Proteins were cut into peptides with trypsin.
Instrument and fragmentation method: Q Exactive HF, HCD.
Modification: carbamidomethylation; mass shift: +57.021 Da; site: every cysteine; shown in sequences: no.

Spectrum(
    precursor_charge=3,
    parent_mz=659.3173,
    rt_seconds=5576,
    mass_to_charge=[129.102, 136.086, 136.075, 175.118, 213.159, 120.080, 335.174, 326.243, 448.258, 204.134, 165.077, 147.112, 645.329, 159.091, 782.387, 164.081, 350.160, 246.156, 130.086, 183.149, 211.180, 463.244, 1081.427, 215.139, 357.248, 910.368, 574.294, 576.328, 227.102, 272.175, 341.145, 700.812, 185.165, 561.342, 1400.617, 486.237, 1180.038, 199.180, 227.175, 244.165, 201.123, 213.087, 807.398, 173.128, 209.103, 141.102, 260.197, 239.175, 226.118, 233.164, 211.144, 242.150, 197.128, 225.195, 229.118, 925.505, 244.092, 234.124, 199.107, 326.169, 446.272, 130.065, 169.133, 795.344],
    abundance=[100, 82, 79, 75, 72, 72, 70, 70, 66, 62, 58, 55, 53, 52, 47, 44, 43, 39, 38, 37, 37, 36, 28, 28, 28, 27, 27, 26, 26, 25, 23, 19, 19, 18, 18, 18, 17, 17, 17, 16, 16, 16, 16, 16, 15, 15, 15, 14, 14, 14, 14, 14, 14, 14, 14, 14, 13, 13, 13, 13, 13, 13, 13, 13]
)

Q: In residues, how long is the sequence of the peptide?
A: It contains 16 residues.

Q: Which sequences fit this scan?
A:
#1 [+26.0157]-HWILPQDYDHAQAEAR 90%

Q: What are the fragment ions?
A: 175.12 = y1, 246.16 = y2, 574.29 = y5, 645.33 = y6, 782.39 = y7, 1400.62 = y12, 700.81 = y12++, 164.08 = b1, 350.16 = b2, 463.24 = b3, 576.33 = b4, 136.09 = a1, 341.15 = int(PQD), 136.08 = imm Y, 159.09 = imm W